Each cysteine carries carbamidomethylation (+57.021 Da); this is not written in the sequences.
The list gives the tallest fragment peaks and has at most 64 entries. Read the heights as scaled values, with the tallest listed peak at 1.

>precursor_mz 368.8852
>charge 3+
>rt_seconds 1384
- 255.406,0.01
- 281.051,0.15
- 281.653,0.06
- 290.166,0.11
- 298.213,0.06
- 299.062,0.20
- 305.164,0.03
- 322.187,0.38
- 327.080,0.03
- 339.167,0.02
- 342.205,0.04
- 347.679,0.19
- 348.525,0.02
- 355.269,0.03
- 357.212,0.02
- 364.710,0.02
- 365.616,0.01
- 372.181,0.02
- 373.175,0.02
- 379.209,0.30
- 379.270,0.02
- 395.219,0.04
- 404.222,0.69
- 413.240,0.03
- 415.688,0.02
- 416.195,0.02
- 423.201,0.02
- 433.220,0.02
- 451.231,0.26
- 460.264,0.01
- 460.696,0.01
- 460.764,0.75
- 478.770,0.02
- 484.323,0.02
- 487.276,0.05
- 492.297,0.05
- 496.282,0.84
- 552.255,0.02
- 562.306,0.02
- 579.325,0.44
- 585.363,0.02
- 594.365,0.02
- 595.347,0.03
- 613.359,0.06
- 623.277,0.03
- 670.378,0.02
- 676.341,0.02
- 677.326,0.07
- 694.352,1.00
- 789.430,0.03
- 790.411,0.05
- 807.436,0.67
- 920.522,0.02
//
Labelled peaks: 281.653 y4-NH3 2+, 290.166 y4 2+, 298.213 b3, 305.164 y2-NH3, 322.187 y2, 339.167 y5-NH3 2+, 342.205 internal LLD, 347.679 y5 2+, 357.212 internal LDK, 395.219 y6-H2O 2+, 404.222 y6 2+, 413.240 internal ALLD, 433.220 y3-H2O, 451.231 y3, 460.764 y7 2+, 487.276 y8-H2O 2+, 496.282 y8 2+, 579.325 y4, 676.341 y5-H2O, 677.326 y5-NH3, 694.352 y5, 789.430 y6-H2O, 790.411 y6-NH3, 807.436 y6, 920.522 y7
Proposed sequence: LALLDKEFR, probability 99%
Modifications: none; Elemental formula: C51H85N13O14; Theoretical neutral mass: 1103.6339 Da; Share of listed intensity explained: 83%; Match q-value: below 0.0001; Neutral mass: 1103.634 Da; Residues whose order the peaks leave open: F8-R9

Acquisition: Enzyme used for proteolysis: trypsin. Mass spectrometer: Orbitrap Exploris 480. Fragmentation method: HCD.